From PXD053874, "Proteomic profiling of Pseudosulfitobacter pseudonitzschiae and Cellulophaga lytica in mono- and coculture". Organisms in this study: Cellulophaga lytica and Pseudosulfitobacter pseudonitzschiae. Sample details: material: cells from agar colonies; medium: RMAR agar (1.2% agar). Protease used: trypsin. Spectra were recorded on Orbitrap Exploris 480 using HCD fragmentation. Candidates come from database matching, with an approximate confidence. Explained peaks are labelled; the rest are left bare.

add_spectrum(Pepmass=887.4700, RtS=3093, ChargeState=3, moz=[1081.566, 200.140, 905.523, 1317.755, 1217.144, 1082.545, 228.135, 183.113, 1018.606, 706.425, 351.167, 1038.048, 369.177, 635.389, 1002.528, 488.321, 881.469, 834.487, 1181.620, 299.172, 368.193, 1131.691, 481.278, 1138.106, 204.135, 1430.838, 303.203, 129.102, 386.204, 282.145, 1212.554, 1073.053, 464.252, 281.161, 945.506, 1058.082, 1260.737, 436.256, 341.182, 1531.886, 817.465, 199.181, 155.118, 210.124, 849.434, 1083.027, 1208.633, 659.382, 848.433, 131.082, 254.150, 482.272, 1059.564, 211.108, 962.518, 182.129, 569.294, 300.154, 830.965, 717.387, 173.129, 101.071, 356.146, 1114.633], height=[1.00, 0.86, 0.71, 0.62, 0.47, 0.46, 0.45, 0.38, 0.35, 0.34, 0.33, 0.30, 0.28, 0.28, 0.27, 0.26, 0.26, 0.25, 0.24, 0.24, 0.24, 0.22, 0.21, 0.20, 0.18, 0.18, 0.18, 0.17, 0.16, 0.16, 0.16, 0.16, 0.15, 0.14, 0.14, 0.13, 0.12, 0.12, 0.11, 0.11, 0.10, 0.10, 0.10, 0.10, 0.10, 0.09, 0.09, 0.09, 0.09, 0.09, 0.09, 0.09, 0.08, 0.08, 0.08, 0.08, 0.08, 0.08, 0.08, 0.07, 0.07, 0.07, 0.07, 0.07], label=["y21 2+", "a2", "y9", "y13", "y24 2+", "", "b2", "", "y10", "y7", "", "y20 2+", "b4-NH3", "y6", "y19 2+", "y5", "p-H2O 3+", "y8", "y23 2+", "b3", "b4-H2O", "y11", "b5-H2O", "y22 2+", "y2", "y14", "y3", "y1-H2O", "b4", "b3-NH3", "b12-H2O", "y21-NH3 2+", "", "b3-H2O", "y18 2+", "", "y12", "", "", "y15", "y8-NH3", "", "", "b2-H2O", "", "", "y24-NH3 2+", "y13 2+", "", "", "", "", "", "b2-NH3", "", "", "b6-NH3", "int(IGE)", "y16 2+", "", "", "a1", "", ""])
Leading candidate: QVASISANNDETIGELIAQAFGKVGK 99%
Monoisotopic mass: 2659.3817 Da
Precursor error: +2.4 ppm
Cleavages seen: 21 of 25
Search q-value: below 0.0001
Precursor neutral mass: 2659.388 Da
Order not shown by the fragments: Q1-V2, N9-D10, G22-K23, G25-K26